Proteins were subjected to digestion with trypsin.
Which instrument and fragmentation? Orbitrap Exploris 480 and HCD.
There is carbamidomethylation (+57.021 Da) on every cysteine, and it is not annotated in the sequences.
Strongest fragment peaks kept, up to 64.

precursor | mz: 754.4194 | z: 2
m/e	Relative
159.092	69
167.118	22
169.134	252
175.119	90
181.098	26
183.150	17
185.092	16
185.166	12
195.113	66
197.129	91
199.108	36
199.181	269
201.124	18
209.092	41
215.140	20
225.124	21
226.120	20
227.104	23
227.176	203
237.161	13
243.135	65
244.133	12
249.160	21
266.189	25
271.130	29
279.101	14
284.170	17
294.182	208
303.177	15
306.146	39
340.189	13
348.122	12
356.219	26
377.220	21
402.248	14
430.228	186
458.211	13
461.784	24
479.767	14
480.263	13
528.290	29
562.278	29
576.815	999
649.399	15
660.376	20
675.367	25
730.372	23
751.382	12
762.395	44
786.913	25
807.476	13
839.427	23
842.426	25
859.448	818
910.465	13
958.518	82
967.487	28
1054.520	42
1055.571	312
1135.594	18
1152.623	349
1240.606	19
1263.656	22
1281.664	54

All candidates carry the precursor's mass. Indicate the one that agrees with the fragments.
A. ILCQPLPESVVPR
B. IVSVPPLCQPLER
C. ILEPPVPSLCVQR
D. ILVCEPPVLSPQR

C
Matched b and y fragment ions: 3 for A, 1 for B, 18 for C and 4 for D.

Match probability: 0.99
Interpreted peaks: int(PP-CO) at 167.118; int(PV-CO) at 169.134; y(1) at 175.119; int(PS) at 185.092; int(PP) at 195.113; int(PV) at 197.129; int(EP-CO) at 199.108; a(2) at 199.181; int(SL) at 201.124; int(EP-H2O) at 209.092; int(LE-CO) at 215.140; int(LE-H2O) at 225.124; int(EP) at 227.104; b(2) at 227.176; int(LE) at 243.135; int(PPV) at 294.182; y(2) at 303.177; int(LEP) at 340.189; b(3) at 356.219; y(3) at 402.248; y(7)²⁺ at 430.228; int(PSLC) at 458.211; y(8)²⁺ at 479.767; y(9)²⁺ at 528.290; y(4) at 562.278; y(10)²⁺ at 576.815; b(6) at 649.399; y(5) at 675.367; y(6) at 762.395; y(7)-NH3 at 842.426; y(7) at 859.448; y(8) at 958.518; y(9) at 1055.571; y(10)-NH3 at 1135.594; y(10) at 1152.623; y(11)-H2O at 1263.656; y(11) at 1281.664